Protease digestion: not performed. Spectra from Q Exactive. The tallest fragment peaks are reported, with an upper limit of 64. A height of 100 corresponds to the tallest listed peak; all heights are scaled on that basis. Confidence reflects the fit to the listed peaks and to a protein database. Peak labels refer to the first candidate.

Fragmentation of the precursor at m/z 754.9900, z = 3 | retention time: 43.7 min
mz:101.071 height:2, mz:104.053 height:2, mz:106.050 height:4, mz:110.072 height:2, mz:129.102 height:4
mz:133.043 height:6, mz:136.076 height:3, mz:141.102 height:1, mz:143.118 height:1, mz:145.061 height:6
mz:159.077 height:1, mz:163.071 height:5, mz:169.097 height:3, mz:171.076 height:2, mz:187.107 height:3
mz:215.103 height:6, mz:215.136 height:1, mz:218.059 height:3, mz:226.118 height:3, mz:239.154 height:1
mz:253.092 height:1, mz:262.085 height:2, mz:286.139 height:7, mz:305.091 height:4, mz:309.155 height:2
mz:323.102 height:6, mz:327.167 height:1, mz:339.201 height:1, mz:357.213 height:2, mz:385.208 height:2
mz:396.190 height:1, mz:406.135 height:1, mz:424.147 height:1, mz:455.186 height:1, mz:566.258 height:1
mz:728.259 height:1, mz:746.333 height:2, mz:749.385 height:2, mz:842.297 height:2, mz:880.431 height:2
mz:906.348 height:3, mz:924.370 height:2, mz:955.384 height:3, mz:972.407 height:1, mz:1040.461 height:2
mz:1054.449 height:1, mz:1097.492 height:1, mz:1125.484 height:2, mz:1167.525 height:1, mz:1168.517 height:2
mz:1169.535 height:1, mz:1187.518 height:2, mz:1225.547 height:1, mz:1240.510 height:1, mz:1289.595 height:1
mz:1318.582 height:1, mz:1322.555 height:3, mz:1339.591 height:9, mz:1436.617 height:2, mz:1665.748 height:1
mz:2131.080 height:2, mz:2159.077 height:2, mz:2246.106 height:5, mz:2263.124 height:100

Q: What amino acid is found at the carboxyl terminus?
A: The residue is serine (S).

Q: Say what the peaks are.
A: 106.050 (y1 +S) | 163.071 (y2 +G) | 323.102 (y3 +C[Carbamidomethyl]) | 424.147 (y4 +T) | 924.370 (y10) | 215.103 (b2 +VD) | 286.139 (b3 +A) | 385.208 (b4 +V) | 749.385 (b7 +INH) | 880.431 (b8 +M) | 1040.461 (b9 +C[Carbamidomethyl]) | 1097.492 (b10 +G) | 1168.517 (b11 +A) | 1225.547 (b12 +G) | 1339.591 (b13 +N) | 1436.617 (b14 +P) | 1665.748 (b17 +AGT) | 145.061 (y2-H2O) | 305.091 (y3-H2O) | 406.135 (y4-H2O) | 906.348 (y10-H2O) | 1322.555 (b13-NH3) | 187.107 (a2) | 357.213 (a4) | 226.118 (internal PAG) | 327.167 (internal PAGT) | 104.053 (immonium M) | 110.072 (immonium H) | 133.043 (immonium C(cam))

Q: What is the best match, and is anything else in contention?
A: VDAVINHMC[Carbamidomethyl]GAGNPAGTSSTC[Carbamidomethyl]GS, 99%

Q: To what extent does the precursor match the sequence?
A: A theoretical m/z of 754.9894 puts the error at +0.8 ppm.

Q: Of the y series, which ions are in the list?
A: y1, y2, y3, y4 and y10.

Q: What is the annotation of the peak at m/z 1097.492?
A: The peak at m/z 1097.492 comes from b10, that is, the first 10 residues (VDAVINHMCG), charge 1+.

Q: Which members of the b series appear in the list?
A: b2, b3, b4, b7, b8, b9, b10, b11, b12, b13, b14 and b17.